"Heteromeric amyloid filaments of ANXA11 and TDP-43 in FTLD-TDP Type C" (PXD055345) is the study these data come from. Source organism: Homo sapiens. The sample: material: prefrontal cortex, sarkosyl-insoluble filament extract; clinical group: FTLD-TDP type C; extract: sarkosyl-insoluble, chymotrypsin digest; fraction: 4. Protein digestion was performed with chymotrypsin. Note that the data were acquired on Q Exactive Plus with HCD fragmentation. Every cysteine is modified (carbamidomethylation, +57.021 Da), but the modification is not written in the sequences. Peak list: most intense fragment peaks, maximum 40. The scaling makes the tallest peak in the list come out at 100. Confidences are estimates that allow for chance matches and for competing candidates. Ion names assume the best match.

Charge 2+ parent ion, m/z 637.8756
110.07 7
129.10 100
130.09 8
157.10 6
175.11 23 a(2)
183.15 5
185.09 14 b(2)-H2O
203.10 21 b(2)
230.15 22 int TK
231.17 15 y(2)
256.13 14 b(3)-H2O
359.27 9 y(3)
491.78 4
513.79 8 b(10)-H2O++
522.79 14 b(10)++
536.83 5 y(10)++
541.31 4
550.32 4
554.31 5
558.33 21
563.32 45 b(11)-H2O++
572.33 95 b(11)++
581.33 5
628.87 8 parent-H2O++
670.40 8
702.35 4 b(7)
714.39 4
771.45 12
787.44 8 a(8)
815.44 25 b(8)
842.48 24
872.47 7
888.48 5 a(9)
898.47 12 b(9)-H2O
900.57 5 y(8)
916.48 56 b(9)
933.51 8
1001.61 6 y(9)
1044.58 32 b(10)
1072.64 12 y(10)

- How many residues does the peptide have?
  Number of residues: 12.

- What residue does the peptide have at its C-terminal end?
  L/I, leucine or isoleucine.

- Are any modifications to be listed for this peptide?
  No.

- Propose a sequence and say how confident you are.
    TTATGRNITKVL: 0.99

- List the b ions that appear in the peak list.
  b2, b7, b8, b9, b10 and b11.

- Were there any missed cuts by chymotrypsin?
  No missed cleavages.

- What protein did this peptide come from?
  Methylcrotonoyl-CoA carboxylase subunit alpha, mitochondrial (MCCC1, Q96RQ3), residues 42 to 53.